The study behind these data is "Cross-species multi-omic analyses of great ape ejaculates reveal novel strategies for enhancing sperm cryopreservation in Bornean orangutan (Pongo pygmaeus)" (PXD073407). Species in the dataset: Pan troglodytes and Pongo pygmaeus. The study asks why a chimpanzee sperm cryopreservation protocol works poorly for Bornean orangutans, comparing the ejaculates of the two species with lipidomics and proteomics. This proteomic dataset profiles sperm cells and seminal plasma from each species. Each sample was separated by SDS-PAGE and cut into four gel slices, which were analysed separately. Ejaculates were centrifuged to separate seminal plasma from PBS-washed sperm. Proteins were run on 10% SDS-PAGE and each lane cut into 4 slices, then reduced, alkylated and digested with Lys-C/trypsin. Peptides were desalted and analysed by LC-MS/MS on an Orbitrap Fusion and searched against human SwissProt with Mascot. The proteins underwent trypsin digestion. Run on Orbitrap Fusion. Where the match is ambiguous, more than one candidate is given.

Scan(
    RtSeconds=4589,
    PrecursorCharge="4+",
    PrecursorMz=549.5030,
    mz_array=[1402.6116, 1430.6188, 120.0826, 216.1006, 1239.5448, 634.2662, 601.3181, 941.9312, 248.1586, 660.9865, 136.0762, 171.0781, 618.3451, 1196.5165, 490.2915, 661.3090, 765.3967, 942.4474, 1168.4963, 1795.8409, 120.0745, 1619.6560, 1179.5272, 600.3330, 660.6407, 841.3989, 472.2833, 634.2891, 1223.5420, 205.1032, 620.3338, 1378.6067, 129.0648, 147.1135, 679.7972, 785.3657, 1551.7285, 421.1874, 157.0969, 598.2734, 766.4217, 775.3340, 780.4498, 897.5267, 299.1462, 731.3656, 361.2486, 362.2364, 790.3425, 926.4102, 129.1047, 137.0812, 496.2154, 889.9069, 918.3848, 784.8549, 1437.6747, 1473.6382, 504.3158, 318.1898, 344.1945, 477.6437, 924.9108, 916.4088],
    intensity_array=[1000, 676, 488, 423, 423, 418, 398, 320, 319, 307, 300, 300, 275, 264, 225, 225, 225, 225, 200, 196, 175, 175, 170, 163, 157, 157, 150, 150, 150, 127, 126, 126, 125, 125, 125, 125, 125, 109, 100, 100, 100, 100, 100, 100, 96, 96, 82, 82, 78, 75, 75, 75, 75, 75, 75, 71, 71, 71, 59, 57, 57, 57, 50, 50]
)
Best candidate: no peptide assigned